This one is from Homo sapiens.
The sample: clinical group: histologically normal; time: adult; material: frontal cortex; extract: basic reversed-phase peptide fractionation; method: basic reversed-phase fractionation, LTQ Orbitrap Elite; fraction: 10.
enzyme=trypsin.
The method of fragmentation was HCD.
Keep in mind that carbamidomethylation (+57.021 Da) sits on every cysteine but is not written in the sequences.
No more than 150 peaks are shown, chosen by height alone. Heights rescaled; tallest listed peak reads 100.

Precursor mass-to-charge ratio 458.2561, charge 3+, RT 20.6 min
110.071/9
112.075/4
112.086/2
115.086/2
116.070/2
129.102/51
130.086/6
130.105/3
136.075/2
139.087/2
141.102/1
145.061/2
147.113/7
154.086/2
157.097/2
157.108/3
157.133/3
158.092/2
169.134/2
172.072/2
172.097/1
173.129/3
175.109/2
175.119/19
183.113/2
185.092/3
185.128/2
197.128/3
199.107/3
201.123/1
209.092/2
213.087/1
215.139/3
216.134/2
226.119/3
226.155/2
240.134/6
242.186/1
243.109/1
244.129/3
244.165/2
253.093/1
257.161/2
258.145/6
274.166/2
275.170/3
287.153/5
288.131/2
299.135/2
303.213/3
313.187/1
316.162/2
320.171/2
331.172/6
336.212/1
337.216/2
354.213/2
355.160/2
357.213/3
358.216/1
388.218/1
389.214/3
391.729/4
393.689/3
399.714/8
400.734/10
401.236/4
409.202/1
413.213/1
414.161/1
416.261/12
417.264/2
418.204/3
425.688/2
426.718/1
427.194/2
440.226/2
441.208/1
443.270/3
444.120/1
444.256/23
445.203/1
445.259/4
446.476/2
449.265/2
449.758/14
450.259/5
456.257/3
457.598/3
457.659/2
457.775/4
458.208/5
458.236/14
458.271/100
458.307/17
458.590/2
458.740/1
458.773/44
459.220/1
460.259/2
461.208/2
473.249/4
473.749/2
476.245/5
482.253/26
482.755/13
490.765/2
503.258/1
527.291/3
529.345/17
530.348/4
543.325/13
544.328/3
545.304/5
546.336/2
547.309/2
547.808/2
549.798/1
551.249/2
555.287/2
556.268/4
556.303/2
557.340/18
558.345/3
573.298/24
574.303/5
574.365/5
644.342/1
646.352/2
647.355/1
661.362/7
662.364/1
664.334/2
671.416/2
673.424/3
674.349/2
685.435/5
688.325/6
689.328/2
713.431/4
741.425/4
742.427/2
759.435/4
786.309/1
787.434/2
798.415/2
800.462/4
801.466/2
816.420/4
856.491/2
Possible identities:
1. RSSIIKDPSNQK (confidence 99%)
Calculated mass: 1371.7470 Da; Error: -0.4 ppm; Intensity explained: 37%; Bond coverage: 9 of 11; Source protein: Inactive phospholipase C-like protein 1 (PLCL1, Q15111); Position in protein: 75-86; Taxon: Homo sapiens; Residues whose order the peaks leave open: R1-S3
Assignments: {"147.113": "y1", "275.170": "y2", "389.214": "y3", "476.245": "y4", "573.298": "y5", "287.153": "y5++", "688.325": "y6", "816.420": "y7", "331.172": "b3", "444.256": "b4", "557.340": "b5", "685.435": "b6", "800.462": "b7", "400.734": "b7++", "449.265": "b8++", "549.798": "b10++", "129.102": "y1-H2O", "130.086": "y1-NH3", "257.161": "y2-H2O", "258.145": "y2-NH3", "458.236": "y4-H2O", "555.287": "y5-H2O", "556.268": "y5-NH3", "798.415": "y7-H2O", "556.303": "y10-H2O++", "391.729": "b7-H2O++", "416.261": "a4", "529.345": "a5", "299.135": "internal-PSN", "357.213": "internal-IKD", "401.236": "internal-SSII", "414.161": "internal-DPSN", "427.194": "internal-PSNQ", "112.086": "imm. R-NH3", "130.105": "y1-H2O isotope", "358.216": "internal-IKD isotope", "417.264": "a4 isotope", "445.259": "b4 isotope", "530.348": "a5 isotope", "558.345": "b5 isotope", "574.303": "y5 isotope", "689.328": "y6 isotope", "801.466": "b7 isotope"}